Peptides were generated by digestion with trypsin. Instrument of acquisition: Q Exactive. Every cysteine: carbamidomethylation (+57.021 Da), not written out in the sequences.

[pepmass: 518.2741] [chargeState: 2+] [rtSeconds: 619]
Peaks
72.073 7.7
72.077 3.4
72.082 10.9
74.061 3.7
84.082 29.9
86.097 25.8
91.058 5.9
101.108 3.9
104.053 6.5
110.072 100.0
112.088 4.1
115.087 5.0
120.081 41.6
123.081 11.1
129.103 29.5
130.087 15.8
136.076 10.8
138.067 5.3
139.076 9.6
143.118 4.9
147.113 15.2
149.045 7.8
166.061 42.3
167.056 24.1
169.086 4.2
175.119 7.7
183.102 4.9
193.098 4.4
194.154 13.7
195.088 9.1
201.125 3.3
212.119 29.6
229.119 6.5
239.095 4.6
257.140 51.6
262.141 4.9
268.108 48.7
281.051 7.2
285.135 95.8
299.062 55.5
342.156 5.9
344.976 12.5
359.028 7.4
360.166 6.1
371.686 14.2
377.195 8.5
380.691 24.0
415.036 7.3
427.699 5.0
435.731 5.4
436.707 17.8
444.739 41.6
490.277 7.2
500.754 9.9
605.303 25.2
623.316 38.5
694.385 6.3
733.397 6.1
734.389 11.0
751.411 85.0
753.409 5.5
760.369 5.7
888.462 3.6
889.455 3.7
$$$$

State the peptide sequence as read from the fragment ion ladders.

For precursor m/z 518.2741 and charge 2+: neutral mass 1034.534 Da.

y ladder as read from the C-terminus, with water plus a proton (19.018) as the base:
y1 147.113: +128.095 = K
y2 262.141: +115.028 = D
y? 694.385: +432.244 = an open gap
y? 751.411: +57.026 = G
y? 888.462: +137.051 = H
Subtract the last y ion from the whole peptide (MH+): 147.08 = F

b series, read from the N-terminus, beginning at a proton (1.007):
b2 285.135: +284.128 = possibly F + H (order not shown)
b3 342.156: +57.021 = G

So far the sequence reads FHG[432.244 Da]DK, with masses in place of the unread parts.

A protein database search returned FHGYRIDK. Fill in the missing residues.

432.244 = YRI (calculated 432.249)
Whole peptide: calculated 1034.530 Da, measured 1034.534.

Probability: 99%
What each peak is:
  84.082 imm K-NH3
  86.097 imm L/I
  101.108 imm K
  110.072 imm H
  112.088 imm R-NH3
  120.081 imm F
  129.103 y1-H2O
  130.087 y1-NH3
  136.076 imm Y
  147.113 y1
  195.088 internal-HG
  201.125 internal-ID-CO
  229.119 internal-ID
  257.140 a2
  262.141 y2
  285.135 b2
  342.156 b3
  377.195 internal-GYR
  435.731 y7-H2O++
  436.707 b7-NH3++
  444.739 y7++
  490.277 internal-GYRI
  694.385 y5
  733.397 y6-H2O
  734.389 y6-NH3
  751.411 y6
  888.462 y7